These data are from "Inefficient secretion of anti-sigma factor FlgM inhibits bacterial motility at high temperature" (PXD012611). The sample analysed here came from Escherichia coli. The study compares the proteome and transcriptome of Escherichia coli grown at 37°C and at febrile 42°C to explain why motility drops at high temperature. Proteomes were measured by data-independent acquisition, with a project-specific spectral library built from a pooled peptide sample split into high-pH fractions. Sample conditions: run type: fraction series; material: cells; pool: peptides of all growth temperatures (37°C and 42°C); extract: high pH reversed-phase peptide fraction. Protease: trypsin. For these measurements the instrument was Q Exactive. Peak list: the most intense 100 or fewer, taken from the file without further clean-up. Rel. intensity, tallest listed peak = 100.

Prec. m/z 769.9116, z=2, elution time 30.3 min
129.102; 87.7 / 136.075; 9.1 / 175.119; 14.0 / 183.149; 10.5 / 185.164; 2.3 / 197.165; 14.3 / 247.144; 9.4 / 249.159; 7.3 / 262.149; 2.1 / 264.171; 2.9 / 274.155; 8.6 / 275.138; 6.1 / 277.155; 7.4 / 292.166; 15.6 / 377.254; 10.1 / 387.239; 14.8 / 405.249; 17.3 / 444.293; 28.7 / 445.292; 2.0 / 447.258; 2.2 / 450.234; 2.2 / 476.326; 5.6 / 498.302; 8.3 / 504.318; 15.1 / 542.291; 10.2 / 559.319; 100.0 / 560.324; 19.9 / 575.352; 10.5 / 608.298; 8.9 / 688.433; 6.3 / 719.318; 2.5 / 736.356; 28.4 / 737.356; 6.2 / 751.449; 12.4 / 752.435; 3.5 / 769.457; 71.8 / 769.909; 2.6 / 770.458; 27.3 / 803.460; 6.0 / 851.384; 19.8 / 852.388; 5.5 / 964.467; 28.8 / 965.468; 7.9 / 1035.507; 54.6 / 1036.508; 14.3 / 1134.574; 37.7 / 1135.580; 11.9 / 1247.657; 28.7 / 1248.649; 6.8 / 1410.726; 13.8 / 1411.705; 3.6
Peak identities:
175.119	y1 +R
262.149	y2 +S
450.234	y4 +TS
608.298	y6 +GT
736.356	y7 +Q
851.384	y8 +D
964.467	y9 +L
1035.507	y10 +A
1134.574	y11 +V
1247.657	y12 +I
1410.726	y13 +Y
292.166	b2 +KY
405.249	b3 +I
504.318	b4 +V
575.352	b5 +A
688.433	b6 +L
803.460	b7 +D
274.155	b2-H2O
275.138	b2-NH3
387.239	b3-H2O
264.171	a2
377.254	a3
476.326	a4
769.909	precursor++
249.159	internal YI-CO
277.155	internal YI
447.258	internal YIVA
136.075	immonium Y
737.356	y7 isotope
852.388	y8 isotope
965.468	y9 isotope
1036.508	y10 isotope
1135.580	y11 isotope
Shortlist:
1) KYIVALDQGTTSSR (0.99)
Mods: none | Chemical formula: C66H111N19O23 | Calculated monoisotopic mass: 1537.8100 Da | Matched intensity: 51% | Protein's organism: Escherichia coli